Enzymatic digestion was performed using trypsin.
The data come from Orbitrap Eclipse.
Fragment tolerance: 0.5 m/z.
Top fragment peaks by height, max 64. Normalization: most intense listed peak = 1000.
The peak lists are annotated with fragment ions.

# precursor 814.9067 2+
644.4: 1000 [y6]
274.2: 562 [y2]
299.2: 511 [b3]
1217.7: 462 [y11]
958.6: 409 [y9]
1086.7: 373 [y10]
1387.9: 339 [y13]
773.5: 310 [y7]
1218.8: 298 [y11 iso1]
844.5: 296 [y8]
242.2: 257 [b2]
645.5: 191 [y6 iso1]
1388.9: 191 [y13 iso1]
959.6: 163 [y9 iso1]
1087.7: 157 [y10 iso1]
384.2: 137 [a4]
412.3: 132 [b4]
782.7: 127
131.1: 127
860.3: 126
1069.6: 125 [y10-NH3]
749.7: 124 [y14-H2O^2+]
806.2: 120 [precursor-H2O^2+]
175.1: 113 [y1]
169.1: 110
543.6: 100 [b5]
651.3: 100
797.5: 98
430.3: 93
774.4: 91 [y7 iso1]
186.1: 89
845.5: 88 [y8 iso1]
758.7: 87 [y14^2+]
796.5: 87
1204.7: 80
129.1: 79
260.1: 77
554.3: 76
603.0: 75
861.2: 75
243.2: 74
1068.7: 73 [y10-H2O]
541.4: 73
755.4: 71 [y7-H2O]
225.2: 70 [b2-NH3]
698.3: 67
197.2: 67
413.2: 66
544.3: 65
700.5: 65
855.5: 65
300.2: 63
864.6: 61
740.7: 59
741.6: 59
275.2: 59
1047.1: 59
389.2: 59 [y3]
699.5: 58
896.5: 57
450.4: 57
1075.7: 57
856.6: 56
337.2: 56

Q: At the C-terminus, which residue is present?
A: That is arginine (R).

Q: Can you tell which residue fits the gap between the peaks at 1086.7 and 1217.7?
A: The distance between the peaks is 131.0, which fits the residue mass of methionine (M), 131.0.

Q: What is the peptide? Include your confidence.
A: IQGLMQNAEPSADVR [very strong]

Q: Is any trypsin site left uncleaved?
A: No, none.

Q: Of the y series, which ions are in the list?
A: y1, y2, y3, y6, y7, y8, y9, y10, y11, y13 and y14.

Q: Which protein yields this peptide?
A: Uncharacterized protein (TGME49_243930, S8F712), residues 353 to 367.

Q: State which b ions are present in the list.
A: b2, b3, b4 and b5.